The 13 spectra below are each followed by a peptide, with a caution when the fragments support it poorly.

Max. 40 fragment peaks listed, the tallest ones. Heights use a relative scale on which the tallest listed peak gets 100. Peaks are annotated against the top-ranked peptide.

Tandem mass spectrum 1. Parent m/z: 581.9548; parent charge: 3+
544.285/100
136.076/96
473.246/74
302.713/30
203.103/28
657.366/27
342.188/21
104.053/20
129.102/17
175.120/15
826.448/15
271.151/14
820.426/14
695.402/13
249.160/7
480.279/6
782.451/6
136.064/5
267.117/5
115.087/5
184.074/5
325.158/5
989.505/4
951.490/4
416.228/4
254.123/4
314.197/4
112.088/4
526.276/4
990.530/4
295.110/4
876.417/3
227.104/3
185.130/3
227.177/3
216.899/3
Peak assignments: y6+ (544.285); imm(Y) (136.076); y5+ (473.246); y2+ (203.103); y7+ (657.366); int(AGGR) (342.188); imm(M) (104.053); b8-H3PO4+ (826.448); int(GGR) (271.151); y8+ (820.426); b7-H3PO4+ (695.402); int(MY-CO) (267.117); b9-H3PO4+ (989.505); y9+ (951.490); y4+ (416.228); imm(R-NH3) (112.088); y6-H2O+ (526.276); int(MY) (295.110); int(LA) (185.130); int(LL) (227.177)
Ranking:
1) SKS(ph)PSLLMYLAGGRPS (tentative)
2) S(ph)KSPSLLMYLAGGRPS (speculative)
3) SKSPS(ph)LLMYLAGGRPS (speculative)
Too few site-determining ions to place the modification firmly.
Species: Neurospora crassa

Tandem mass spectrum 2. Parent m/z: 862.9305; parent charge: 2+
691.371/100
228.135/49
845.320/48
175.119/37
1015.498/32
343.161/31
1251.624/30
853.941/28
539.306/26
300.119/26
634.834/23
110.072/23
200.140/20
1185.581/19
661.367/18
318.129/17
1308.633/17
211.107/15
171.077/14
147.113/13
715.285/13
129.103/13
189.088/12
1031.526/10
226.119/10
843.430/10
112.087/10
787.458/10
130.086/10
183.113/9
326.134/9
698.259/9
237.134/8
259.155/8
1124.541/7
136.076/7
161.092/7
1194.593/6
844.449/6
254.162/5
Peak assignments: b3-H2O+ (300.119); b3+ (318.129); y10+ (1308.633); b2-H2O+ (171.077); y1+ (147.113); y1-H2O+ (129.103); b2+ (189.088); y8+ (1031.526); imm(R-NH3) (112.087); y6+ (787.458); y1-NH3+ (130.086); imm(Y) (136.076); a2+ (161.092); y9+ (1194.593)
Ranking:
1) TSEVNYEDERELLK (good)
PTMs: none | Precursor mass error: +11.6 ppm | Species: Neurospora crassa

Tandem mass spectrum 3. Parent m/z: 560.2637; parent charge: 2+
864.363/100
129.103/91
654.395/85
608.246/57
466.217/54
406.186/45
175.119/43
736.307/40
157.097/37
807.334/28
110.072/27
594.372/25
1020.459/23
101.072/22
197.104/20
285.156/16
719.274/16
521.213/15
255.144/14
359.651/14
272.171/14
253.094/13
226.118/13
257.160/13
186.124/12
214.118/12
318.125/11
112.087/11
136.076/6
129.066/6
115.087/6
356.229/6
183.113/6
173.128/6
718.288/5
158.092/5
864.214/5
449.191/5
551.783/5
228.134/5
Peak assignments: y8+ (864.363); a2+ (129.103); y5+ (608.246); y3+ (406.186); y1+ (175.119); y6+ (736.307); b2+ (157.097); y7+ (807.334); y10+ (1020.459); imm(Q) (101.072); int(GVGA) (285.156); y6-NH3+ (719.274); y4+ (521.213); y6-H2O++ (359.651); int(GVG) (214.118); y2-NH3+ (318.125); imm(R-NH3) (112.087); int(GA) (129.066); y6-H2O+ (718.288); y1-NH3+ (158.092); int(VGA) (228.134)
Ranking:
1) VGVGAQSDAC(cam)R (firm)
PTMs: carbamidomethylation on C10 | Precursor mass error: -0.9 ppm | Species: Neurospora crassa

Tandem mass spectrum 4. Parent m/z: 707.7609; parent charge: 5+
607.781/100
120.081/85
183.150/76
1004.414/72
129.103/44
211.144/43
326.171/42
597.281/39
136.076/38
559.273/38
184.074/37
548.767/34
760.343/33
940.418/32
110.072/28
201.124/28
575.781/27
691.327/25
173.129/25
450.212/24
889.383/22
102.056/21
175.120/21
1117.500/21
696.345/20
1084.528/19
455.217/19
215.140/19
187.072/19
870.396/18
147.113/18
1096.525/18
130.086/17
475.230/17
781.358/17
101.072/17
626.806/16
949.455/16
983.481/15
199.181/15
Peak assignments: imm(F) (120.081); y1-H2O+ (129.103); imm(Y) (136.076); y5+ (559.273); b9++ (548.767); imm(H) (110.072); b12++ (691.327); a1+ (102.056); y10+ (1084.528); a2+ (215.140); y8+ (870.396); y1+ (147.113); b9+ (1096.525); y1-NH3+ (130.086); b8++ (475.230); b6+ (781.358); imm(Q) (101.072); b11++ (626.806); b8+ (949.455); y9+ (983.481)
Ranking:
1) ELHHTYPAFVGELITTSAELLQTLSSHPDAEK (good)
PTMs: none | Precursor mass error: +0.1 ppm | Species: Neurospora crassa

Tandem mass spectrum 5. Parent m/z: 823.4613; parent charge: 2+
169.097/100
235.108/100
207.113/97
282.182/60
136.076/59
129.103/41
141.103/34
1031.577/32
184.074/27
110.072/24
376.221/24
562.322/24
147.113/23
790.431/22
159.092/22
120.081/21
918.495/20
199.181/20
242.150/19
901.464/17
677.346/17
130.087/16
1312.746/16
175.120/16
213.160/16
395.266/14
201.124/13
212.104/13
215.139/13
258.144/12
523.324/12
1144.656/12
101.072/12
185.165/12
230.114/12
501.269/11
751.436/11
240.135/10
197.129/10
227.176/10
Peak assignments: int(PA) (169.097); b2+ (235.108); a2+ (207.113); int(PAI) (282.182); imm(Y) (136.076); y1-H2O+ (129.103); int(PA-CO) (141.103); y9+ (1031.577); y3+ (376.221); y5+ (562.322); y1+ (147.113); y7+ (790.431); y8+ (918.495); int(IL-CO) (199.181); int(LQ) (242.150); y8-NH3+ (901.464); y6+ (677.346); y1-NH3+ (130.087); y12+ (1312.746); int(PAIL) (395.266); int(VT) (201.124); int(TQ-H2O) (212.104); y2-NH3+ (258.144); int(PAILQ) (523.324); y10+ (1144.656); imm(Q) (101.072); int(TQ) (230.114); int(VP) (197.129); int(IL) (227.176)
Ranking:
1) AYVPAILQLDSVTQK (firm)
PTMs: none | Precursor mass error: -0.4 ppm | Species: Neurospora crassa

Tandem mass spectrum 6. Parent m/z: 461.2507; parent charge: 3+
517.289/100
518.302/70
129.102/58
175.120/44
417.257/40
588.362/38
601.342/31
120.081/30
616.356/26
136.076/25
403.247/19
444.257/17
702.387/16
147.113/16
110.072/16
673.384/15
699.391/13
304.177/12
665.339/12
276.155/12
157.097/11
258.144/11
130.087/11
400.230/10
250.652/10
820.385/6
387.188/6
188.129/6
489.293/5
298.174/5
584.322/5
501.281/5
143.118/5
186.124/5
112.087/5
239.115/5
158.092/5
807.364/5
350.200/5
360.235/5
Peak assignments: b4+ (517.289); y5+ (518.302); y1+ (175.120); y4+ (417.257); a5+ (588.362); y6-CH4SO+ (601.342); imm(F) (120.081); b5+ (616.356); b3+ (403.247); y7-CH4SO+ (702.387); b6-H2O+ (699.391); b2+ (304.177); y6+ (665.339); y4-NH3+ (400.230); y5-H2O++ (250.652); a4+ (489.293); y5-NH3+ (501.281); int(GK) (186.124); imm(R-NH3) (112.087); y1-NH3+ (158.092); b6-H2O++ (350.200); y3+ (360.235)
Ranking:
1) RFVNVTM(ox)TGGKR (firm)
PTMs: oxidation on M7 | Precursor mass error: +0.5 ppm | Species: Neurospora crassa

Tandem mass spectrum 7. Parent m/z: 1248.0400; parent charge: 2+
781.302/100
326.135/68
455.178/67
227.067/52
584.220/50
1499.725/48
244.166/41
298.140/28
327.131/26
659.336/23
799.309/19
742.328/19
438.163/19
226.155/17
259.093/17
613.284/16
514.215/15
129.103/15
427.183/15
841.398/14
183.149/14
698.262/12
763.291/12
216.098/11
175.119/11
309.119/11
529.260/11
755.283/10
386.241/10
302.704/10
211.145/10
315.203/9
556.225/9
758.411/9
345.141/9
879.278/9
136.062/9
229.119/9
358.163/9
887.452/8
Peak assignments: b3-H3PO4+ (326.135); b4-H3PO4+ (455.178); b2-H3PO4+ (227.067); b5-H3PO4+ (584.220); y15+ (1499.725); y2+ (244.166); int(ENT-H2O) (327.131); y7+ (659.336); b7-H3PO4+ (799.309); y2-H2O+ (226.155); int(EE) (259.093); int(PASEEV) (613.284); int(PASEE) (514.215); y1-H2O+ (129.103); b6-H3PO4+ (698.262); int(NT) (216.098); y4+ (386.241); y3+ (315.203); y8+ (758.411); int(ENT) (345.141); b7-H2O+ (879.278); int(VE) (229.119); int(VEE) (358.163); y9+ (887.452)
Ranking:
1) (ac)-S(ph)DVEENTVPASEEVEVSADAAPK (firm)
PTMs: acetylation on the N-terminus and phosphorylation on S1 | Precursor mass error: +0.7 ppm | Species: Neurospora crassa

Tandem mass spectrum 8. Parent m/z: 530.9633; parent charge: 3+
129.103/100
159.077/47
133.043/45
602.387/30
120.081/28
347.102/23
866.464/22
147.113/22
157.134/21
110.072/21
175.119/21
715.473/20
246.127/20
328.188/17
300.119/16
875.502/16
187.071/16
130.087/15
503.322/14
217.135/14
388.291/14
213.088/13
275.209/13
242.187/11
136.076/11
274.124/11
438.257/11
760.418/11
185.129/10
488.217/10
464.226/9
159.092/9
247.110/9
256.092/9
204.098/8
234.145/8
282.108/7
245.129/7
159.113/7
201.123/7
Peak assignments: y1-H2O+ (129.103); imm(F) (120.081); y8+ (866.464); y1+ (147.113); a2+ (157.134); y1-NH3+ (130.087); b2+ (185.129); y2+ (234.145)
Ranking:
1) IAPDSLKPFTSSLSK (good)
PTMs: none | Precursor mass error: +1.0 ppm | Species: Neurospora crassa

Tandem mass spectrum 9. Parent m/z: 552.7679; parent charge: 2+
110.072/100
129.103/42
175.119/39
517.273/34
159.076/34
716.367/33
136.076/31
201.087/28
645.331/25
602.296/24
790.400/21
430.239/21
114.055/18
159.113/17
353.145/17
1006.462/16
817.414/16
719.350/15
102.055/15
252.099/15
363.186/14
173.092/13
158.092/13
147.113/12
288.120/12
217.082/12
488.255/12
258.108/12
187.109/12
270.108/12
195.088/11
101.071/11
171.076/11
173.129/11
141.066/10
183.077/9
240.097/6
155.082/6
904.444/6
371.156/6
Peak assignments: y1+ (175.119); y5+ (517.273); y7+ (716.367); b2+ (201.087); y6+ (645.331); y4+ (430.239); b1+ (114.055); y8+ (817.414); a2+ (173.092); y1-NH3+ (158.092); b3+ (288.120); b3-H2O+ (270.108); imm(Q) (101.071); b2-H2O+ (183.077); y9+ (904.444); b4-H2O+ (371.156)
Ranking:
1) (ac)-ASSTAQSGPTR (firm)
PTMs: acetylation on the N-terminus | Precursor mass error: +0.5 ppm | Species: Neurospora crassa

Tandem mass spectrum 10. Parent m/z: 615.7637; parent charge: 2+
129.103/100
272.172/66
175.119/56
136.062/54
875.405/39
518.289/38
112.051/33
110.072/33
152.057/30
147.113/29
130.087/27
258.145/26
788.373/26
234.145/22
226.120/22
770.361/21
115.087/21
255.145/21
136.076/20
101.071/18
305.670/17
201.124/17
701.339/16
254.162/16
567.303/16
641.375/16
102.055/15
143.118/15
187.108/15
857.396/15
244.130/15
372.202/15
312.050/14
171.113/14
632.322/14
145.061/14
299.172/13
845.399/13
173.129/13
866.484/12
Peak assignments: y2+ (272.172); y1+ (175.119); y8-H3PO4+ (875.405); b3+ (258.145); y7-H3PO4+ (788.373); y2-NH3+ (255.145); y6-H3PO4+ (701.339); y2-H2O+ (254.162); y5+ (632.322); b2+ (145.061)
Ranking:
1) SGLSSS(ph)C(cam)SLPR (fair)
2) SGLSS(ph)SC(cam)SLPR (speculative)
Too few site-determining ions to place the modification firmly.
Species: Neurospora crassa

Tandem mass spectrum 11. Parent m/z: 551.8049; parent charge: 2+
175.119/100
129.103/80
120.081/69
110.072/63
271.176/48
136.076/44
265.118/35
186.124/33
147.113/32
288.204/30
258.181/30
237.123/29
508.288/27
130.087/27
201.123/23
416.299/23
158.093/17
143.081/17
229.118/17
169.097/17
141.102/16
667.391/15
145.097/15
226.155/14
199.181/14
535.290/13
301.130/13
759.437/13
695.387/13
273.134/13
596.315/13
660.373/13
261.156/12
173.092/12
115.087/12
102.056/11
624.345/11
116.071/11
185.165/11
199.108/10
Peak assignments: -
Ranking: unknown

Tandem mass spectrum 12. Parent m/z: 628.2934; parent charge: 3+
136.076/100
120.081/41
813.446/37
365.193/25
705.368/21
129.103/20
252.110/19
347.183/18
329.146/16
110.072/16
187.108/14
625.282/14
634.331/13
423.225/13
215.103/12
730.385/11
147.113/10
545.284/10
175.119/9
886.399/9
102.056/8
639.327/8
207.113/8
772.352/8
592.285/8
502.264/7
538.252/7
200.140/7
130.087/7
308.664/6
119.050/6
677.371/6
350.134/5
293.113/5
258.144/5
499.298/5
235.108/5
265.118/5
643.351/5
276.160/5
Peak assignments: imm(Y) (136.076); imm(F) (120.081); b3+ (365.193); b7+ (705.368); y1-H2O+ (129.103); b2+ (252.110); b3-H2O+ (347.183); imm(H) (110.072); y5+ (625.282); b6+ (634.331); y3+ (423.225); y1+ (147.113); b5-H2O+ (545.284); y7+ (886.399); imm(E) (102.056); int(AY-CO) (207.113); y6+ (772.352); y4+ (538.252); y1-NH3+ (130.087); b6-H2O++ (308.664); a7+ (677.371); int(FSD) (350.134); int(YE) (293.113); y2-H2O+ (258.144); int(AY) (235.108); int(YE-CO) (265.118)
Ranking:
1) HNIPTAAYENFSDFEK (firm)
PTMs: none | Precursor mass error: +2.7 ppm | Species: Neurospora crassa

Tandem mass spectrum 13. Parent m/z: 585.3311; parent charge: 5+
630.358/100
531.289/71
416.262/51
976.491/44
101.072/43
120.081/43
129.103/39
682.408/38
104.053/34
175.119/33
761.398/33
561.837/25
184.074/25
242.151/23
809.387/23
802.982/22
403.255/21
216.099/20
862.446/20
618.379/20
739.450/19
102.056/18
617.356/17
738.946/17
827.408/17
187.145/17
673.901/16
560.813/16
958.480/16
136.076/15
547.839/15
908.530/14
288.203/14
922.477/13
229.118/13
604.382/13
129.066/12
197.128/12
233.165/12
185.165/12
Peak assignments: y5+ (630.358); y4+ (531.289); y3+ (416.262); y8+ (976.491); imm(Q) (101.072); b12++ (682.408); imm(M) (104.053); y1+ (175.119); y6+ (761.398); b10++ (561.837); int(LQ) (242.151); b14++ (802.982); b7-H2O++ (403.255); int(NT) (216.099); y7+ (862.446); b11++ (618.379); b13++ 13C (739.450); imm(E) (102.056); b13++ (738.946); y8-H2O+ (958.480); b16-H2O++ (908.530); y2+ (288.203)
Ranking:
1) KIERPAKGEILQLQQTINTMVDQLR (firm)
PTMs: none | Precursor mass error: +2.4 ppm | Species: Neurospora crassa

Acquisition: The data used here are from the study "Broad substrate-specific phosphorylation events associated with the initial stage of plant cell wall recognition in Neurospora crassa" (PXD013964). Sample origin: Neurospora crassa. Digest: trypsin. The mass spectrometer was Q Exactive.